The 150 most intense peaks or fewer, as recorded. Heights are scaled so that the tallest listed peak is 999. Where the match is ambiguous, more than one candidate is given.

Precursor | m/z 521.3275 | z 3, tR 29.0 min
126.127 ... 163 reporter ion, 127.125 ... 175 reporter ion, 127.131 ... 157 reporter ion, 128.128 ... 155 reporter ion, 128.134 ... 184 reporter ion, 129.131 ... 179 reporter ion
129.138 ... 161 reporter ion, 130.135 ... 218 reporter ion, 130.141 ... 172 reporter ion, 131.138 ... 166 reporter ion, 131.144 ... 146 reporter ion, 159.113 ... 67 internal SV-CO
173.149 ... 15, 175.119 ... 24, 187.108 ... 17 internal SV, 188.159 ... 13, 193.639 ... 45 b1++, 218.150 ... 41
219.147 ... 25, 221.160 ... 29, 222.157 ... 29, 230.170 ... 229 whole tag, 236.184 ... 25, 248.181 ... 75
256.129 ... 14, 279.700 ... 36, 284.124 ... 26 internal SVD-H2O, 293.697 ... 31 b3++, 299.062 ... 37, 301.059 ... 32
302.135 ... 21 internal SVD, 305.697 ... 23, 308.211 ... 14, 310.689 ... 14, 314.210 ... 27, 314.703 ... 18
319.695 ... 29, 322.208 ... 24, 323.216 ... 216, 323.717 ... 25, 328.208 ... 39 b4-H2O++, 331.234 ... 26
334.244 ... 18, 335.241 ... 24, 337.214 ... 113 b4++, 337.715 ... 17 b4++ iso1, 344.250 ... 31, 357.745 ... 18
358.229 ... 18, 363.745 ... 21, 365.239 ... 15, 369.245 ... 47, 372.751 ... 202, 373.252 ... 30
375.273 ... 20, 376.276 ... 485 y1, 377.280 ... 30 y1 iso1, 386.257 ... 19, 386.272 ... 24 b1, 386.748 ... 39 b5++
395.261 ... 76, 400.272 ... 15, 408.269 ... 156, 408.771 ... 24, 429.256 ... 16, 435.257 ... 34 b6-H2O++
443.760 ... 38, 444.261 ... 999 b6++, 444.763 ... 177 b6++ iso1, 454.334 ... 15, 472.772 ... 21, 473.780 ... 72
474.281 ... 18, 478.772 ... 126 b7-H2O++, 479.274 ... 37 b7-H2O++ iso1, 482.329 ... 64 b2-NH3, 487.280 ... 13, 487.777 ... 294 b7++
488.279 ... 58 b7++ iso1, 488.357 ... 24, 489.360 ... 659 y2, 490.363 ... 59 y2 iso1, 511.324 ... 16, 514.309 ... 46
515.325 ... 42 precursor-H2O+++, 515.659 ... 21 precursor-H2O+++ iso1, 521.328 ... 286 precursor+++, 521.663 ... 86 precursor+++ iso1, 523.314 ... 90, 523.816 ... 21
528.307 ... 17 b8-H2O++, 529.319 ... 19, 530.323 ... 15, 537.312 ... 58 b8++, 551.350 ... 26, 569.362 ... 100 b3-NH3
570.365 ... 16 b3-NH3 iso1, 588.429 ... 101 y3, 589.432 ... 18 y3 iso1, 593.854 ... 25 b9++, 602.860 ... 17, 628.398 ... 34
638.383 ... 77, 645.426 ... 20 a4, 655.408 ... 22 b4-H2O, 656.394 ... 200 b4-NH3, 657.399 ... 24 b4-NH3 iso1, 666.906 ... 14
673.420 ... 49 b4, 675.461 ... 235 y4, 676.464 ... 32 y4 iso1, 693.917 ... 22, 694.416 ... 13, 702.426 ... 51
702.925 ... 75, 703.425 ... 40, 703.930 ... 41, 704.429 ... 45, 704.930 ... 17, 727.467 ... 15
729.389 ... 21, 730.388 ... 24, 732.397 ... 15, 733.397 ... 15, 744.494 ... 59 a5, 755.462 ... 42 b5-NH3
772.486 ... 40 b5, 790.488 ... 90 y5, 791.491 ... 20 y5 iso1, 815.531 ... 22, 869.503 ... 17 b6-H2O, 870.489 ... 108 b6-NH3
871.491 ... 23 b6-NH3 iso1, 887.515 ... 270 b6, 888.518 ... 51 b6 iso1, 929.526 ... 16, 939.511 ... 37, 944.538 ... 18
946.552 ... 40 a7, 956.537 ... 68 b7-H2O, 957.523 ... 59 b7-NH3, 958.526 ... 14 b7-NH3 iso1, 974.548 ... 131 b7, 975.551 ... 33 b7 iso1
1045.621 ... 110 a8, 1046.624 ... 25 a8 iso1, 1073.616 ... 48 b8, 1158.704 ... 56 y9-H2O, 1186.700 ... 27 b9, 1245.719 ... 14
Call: (+229.16)-RLSSVDSVLK(+229.16)
Confidence in the match: 99%
PTMs: a TMT 6/10/11-plex tag on the N-terminus and a TMT 6/10/11-plex tag on K10
Monoisotopic mass: 1560.9605 Da
Mass error: +0.1 ppm
Explained intensity: 76%
Bond coverage: 8 of 9
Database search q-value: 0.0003
Source protein: Nck-associated protein 1 (Nckap1, P55161)
Protein positions: 896-905
Neutral mass: 1560.961 Da

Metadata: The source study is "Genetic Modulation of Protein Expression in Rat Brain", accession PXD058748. Taxon: Rattus norvegicus. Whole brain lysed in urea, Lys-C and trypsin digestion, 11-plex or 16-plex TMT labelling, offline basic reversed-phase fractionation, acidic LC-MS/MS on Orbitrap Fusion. Sample details: material: whole brain. The digest was prepared with trypsin. Instrument = Orbitrap Fusion; fragmentation = HCD.